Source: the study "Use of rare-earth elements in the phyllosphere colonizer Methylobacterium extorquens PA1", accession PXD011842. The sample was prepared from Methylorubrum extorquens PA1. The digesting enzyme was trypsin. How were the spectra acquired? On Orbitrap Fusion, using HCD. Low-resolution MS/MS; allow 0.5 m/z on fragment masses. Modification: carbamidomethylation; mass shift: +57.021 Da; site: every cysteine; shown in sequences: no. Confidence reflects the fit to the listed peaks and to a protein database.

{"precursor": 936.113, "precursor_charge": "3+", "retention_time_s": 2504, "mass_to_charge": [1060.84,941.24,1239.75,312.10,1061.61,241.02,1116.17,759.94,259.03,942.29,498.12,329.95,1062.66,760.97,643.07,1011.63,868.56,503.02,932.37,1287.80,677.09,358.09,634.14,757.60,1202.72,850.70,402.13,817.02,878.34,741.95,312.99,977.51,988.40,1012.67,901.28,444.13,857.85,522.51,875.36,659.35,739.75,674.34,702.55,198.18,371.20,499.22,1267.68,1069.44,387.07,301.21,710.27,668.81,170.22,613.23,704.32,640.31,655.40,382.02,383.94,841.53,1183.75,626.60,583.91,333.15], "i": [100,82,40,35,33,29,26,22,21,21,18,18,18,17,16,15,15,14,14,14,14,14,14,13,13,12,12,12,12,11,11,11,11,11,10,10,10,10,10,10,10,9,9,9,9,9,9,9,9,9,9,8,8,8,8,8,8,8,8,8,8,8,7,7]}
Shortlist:
  (carb)-NTAGGDQPAAPGTVGAMNAAGHDQKLGEK: 40%
  something unlisted: 60%
Precursor neutral mass: 2805.317 Da
Assignments: {"b2-H2O": 241.02, "b2": 259.03, "b3-H2O": 312.10, "b3": 329.95, "y3": 333.15, "b4": 387.07, "b5": 444.13, "y6": 702.55, "y19++": 941.24, "y9": 1011.63, "y9 M+1": 1012.67, "y22++": 1060.84, "y12": 1267.68}